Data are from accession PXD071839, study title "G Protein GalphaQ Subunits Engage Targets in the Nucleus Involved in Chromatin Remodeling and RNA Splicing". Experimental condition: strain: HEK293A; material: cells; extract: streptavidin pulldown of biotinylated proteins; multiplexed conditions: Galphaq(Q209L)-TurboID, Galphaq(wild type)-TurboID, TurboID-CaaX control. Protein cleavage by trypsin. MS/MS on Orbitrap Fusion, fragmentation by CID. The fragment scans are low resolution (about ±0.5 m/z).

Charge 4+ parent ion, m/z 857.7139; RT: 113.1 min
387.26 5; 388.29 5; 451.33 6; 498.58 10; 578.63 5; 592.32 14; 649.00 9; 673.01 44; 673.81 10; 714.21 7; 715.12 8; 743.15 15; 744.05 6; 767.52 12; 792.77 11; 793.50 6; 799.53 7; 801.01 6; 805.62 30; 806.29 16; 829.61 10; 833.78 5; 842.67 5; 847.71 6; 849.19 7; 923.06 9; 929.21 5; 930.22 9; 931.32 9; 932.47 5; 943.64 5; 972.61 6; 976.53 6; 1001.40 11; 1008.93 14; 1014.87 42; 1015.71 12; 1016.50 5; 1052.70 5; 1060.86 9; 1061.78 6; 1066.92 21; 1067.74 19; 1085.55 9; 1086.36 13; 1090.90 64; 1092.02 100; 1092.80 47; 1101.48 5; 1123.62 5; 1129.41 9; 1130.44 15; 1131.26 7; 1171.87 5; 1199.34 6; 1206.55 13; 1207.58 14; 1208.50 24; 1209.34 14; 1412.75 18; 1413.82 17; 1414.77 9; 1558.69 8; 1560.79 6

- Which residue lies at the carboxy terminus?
  R, that is, arginine.

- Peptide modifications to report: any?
  Yep: a TMTpro tag on the N-terminus, a TMTpro tag on K2 and a TMTpro tag on K10.

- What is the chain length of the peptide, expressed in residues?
  Number of residues: 24.

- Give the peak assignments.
  387.26 (y3), 498.58 (b3^2), 592.32 (b5^2), 649.00 (b6^2 or y16^3), 743.15 (b8^2), 792.77 (b9^2 or y20^3), 799.53 (y7), 805.62 (b14^3), 923.06 (y15^2), 943.64 (y9), 972.61 (y16^2), 1001.40 (y17^2), 1014.87 (b21^3), 1052.70 (b4), 1066.92 (y18^2), 1085.55 (b12^2 or b23^3), 1129.41 (y11), 1207.58 (b14^2), 1412.75 (y14), 1413.82 (y14 iso1)

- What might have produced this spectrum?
  (tmtpro)-EK(tmtpro)EGMLMGVK(tmtpro)PGEDASGPAEDLVR
Estimated confidence: high

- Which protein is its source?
  Rab11 family-interacting protein 1 (RAB11FIP1, Q6WKZ4), residues 462 to 485.